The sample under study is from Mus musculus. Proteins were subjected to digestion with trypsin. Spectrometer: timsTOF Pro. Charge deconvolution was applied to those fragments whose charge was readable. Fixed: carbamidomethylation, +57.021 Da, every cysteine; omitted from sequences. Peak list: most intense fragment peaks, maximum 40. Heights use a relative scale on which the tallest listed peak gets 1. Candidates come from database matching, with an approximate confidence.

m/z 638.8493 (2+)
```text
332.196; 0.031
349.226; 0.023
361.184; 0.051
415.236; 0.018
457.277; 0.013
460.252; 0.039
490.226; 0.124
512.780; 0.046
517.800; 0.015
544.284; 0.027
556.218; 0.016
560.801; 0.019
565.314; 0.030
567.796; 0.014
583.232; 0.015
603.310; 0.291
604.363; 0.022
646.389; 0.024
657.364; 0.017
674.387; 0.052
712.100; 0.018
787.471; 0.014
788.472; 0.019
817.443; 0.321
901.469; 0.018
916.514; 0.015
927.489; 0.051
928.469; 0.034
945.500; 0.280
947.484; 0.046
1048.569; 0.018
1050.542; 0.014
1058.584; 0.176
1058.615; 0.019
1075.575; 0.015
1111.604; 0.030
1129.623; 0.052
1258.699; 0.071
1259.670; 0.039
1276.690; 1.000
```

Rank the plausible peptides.
- FALQK[hydroxyisobutyryl]LEDAR, 0.90

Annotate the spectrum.
1276.690 = precursor, 817.443 = y6, 603.310 = y5, 945.500 = y7, 1058.584 = y8, 490.226 = y4, 1129.623 = y9, 674.387 = b5, 361.184 = y3, 927.489 = y7-H2O, 460.252 = b4, 928.469 = y7-NH3, 332.196 = b3, 1111.604 = y9-H2O, 565.314 = y9^2+, 646.389 = a5, 657.364 = b5-NH3, 916.514 = b7, 787.471 = b6

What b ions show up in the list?
b3, b4, b5, b6 and b7.

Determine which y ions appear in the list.
y3, y4, y5, y6, y7, y8 and y9.